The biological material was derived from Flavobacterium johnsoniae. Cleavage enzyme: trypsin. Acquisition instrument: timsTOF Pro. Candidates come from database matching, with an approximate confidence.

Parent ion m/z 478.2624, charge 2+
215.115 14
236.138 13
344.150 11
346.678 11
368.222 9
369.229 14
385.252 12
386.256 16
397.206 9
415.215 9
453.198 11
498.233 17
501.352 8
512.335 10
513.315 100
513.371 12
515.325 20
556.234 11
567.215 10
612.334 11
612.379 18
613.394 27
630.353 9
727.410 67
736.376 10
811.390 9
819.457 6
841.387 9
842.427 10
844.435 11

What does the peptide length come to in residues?
Peptide length = 9 residues.

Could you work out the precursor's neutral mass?
That works out to 954.510 Da: (m/z − 1.00728) × 2.

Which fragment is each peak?
385.252,y(3) +PIR
513.315,y(5) +GA
612.379,y(6) +V
727.410,y(7) +D
842.427,y(8) +D
344.150,b(3) +LDD
368.222,y(3)-NH3

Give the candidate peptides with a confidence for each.
* LDDVGAPIR	firm, 99%

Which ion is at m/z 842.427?
Assignment for m/z 842.427: y(8), i.e. the last 8 residues (DDVGAPIR), charge 1+.